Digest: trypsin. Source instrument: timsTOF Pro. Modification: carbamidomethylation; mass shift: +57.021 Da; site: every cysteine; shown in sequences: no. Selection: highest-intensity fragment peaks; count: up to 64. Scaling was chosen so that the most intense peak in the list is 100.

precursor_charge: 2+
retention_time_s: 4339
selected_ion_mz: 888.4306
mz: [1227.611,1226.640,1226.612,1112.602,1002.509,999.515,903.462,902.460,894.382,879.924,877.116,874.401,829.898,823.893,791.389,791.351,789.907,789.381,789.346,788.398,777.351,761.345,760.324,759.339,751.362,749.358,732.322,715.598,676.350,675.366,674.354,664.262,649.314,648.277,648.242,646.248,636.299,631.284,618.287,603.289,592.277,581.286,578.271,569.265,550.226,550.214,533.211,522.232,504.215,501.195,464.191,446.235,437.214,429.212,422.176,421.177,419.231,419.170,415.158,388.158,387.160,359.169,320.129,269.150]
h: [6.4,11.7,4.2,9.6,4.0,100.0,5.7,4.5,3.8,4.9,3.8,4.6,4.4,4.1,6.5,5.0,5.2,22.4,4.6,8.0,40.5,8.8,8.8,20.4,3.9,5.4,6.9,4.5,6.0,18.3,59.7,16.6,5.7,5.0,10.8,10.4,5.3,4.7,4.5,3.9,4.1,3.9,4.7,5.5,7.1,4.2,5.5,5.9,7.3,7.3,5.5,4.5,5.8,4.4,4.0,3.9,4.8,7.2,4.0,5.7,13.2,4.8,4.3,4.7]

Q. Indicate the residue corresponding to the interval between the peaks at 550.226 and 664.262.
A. The separation is 114.036, consistent with asparagine (N) at residue mass 114.043.

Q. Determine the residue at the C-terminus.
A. Arginine (R)

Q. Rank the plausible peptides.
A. EAWYNLPLDPASPFR 99%

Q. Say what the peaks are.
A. 359.169 is a3, 387.160 is b3, 419.231 is y3, 464.191 is int. WYN, 522.232 is a4, 550.226 is b4, 581.286 is int. PLDPAS, 646.248 is b5-H2O, 664.262 is b5, 674.354 is y6, 749.358 is a6, 759.339 is b6-H2O, 760.324 is b6-NH3, 777.351 is b6, 788.398 is y13^2+, 789.381 is y7, 874.401 is b7, 879.924 is precursor-NH3^2+, 902.460 is y8, 999.515 is y9, 1112.602 is y10, 1226.640 is y11